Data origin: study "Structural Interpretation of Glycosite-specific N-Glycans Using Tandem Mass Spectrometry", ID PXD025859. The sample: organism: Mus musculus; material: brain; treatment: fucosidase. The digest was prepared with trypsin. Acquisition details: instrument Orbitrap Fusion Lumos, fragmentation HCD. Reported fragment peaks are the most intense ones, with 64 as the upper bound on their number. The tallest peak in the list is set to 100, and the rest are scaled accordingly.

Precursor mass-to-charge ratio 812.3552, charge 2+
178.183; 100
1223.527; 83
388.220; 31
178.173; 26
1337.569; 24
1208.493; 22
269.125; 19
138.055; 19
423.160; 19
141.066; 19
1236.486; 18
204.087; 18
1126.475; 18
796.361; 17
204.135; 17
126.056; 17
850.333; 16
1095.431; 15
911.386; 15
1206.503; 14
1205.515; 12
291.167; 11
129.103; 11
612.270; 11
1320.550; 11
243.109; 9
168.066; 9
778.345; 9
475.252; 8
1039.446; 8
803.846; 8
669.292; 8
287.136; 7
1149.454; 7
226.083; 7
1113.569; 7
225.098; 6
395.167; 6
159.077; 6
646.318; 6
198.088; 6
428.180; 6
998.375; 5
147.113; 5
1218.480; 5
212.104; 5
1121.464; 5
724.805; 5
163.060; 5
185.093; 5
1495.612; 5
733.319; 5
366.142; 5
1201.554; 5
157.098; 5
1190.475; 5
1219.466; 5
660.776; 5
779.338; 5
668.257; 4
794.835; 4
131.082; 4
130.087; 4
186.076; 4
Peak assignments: 147.113 (y1), 204.135 (y2), 291.167 (y3), 388.220 (y4), 475.252 (y5), 646.318 (y7), 911.386 (y9), 1039.446 (y10), 1126.475 (y11), 1223.527 (y12), 612.270 (y12++), 1337.569 (y13), 669.292 (y13++), 733.319 (y14++), 159.077 (b2), 287.136 (b3), 850.333 (b8), 1149.454 (b11), 1236.486 (b12), 129.103 (y1-H2O), 130.087 (y1-NH3), 1205.515 (y12-H2O), 1206.503 (y12-NH3), 1320.550 (y13-NH3), 660.776 (y13-NH3++), 724.805 (y14-NH3++), 141.066 (b2-H2O), 269.125 (b3-H2O), 1218.480 (b12-H2O), 1219.466 (b12-NH3), 131.082 (a2), 1121.464 (a11), 1208.493 (a12), 803.846 (precursor-NH3++), 157.098 (internal PS-CO), 185.093 (internal PS), 212.104 (internal NP), 243.109 (internal QN)
Assignment: GTQNPSQDQGNSPSGK, carrying a sodium ion in place of a proton (+21.982 Da) at an undetermined site 0.90
Measured neutral mass: 1622.696 Da